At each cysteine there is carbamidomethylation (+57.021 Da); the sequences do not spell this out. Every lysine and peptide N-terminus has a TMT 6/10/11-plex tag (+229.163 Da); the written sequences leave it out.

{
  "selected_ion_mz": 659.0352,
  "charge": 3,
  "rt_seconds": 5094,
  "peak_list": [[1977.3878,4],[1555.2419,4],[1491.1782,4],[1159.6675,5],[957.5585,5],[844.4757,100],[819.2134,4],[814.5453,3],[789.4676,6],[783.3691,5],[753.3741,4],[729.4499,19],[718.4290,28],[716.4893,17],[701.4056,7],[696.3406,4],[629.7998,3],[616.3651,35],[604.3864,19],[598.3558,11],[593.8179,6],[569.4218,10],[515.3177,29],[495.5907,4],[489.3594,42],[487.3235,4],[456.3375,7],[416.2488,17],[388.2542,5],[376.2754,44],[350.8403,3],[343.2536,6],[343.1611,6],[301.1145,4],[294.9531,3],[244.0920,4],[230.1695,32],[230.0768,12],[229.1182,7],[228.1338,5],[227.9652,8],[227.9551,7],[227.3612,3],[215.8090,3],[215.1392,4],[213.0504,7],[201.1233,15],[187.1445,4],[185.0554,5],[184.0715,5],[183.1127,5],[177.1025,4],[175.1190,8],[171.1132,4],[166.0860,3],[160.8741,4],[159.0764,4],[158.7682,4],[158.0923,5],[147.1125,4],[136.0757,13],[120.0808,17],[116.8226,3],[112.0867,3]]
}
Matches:
#1 WVTLDLNDANDLK | 99%
Theoretical neutral mass: 1974.0828 Da; Mass error: +0.5 ppm; Share of listed intensity explained: 69%; Backbone bonds with an ion: 11 of 12; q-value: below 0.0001; From protein: Glycylpeptide N-tetradecanoyltransferase (Nmt, O61613); Position in protein: 134-146; Neutral mass: 1974.084 Da; Residues whose order the peaks leave open: N7-D8
Ions assigned: 844.48 (b5), 376.28 (y1), 489.36 (y2), 616.37 (b3), 230.17 (whole tag), 515.32 (b2), 718.43 (y4), 729.45 (b4), 604.39 (y3), 416.25 (b1), 201.12 (VT internal), 230.08 (ND internal), 598.36 (b3-H2O), 701.41 (y4-NH3), 229.12 (LD internal), 343.16 (DLN internal), 789.47 (y5), 388.25 (a1), 957.56 (b6), 183.11 (VT-H2O internal), 228.13 (LN internal), 187.14 (TL-CO internal), 487.32 (a2), 301.11 (NDA internal), 215.14 (TL internal)

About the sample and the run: organism=Drosophila melanogaster. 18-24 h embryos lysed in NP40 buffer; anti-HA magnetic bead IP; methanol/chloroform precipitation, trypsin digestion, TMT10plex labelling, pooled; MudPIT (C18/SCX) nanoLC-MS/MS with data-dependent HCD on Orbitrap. Sample details: material: embryos; time: 18-24 h after egg laying; extract: anti-HA immunoprecipitation; mixed conditions: BRWD3-HA IP and Oregon-R control IP, 3 replicates each. The digestion used trypsin. How were the spectra acquired? On Orbitrap Fusion, using HCD.